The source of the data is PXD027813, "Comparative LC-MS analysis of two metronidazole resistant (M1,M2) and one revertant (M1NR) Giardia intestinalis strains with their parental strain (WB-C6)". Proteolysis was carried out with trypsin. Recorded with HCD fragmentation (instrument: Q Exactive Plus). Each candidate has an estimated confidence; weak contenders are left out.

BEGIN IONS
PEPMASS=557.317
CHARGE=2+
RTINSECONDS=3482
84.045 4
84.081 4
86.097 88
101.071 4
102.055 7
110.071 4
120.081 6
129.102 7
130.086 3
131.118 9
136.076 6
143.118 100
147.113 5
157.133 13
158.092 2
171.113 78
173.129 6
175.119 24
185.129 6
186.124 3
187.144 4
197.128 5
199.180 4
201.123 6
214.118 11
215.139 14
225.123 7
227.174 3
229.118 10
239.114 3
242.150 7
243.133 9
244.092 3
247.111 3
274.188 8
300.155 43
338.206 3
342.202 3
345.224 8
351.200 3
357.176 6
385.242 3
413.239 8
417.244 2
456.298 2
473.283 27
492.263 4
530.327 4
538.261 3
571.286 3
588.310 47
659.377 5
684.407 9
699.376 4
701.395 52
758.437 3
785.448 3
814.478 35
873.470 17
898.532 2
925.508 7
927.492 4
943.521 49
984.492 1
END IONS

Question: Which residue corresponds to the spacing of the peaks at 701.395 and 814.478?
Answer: A gap of 113.083 fits leucine or isoleucine (L/I), residue mass 113.084.

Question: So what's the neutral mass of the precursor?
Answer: 1112.619 Da, the result of (m/z minus 1.00728) times 2.

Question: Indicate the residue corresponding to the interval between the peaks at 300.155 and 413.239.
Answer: The difference is 113.084, which corresponds to leucine or isoleucine (L/I), residue mass 113.084.

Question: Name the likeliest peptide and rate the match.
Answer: AVELLDQAVR (firm)

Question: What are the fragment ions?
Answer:
ion	m/z
Imm-E-H2O	84.045
Imm-L/I	86.097
Imm-Q	101.071
Imm-E	102.055
a2	143.118
y1-NH3	158.092
b2	171.113
y1	175.119
internal-LL-CO	199.180
internal-VE-CO	201.123
internal-EL-CO	215.139
internal-EL-H2O	225.123
internal-LL	227.174
internal-VE	229.118
internal-EL	243.133
internal-DQ	244.092
y2	274.188
b3	300.155
internal-VEL	342.202
y3	345.224
y6++	351.200
internal-LDQ	357.176
a4	385.242
b4	413.239
y4	473.283
y5-NH3	571.286
y5	588.310
y6	701.395
y7	814.478
y8-H2O	925.508
y8	943.521

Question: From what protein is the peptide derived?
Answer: FYVE zinc finger domain-containing protein (GL50803_0016653, A8BDZ8, Giardia intestinalis), residues 359 to 368.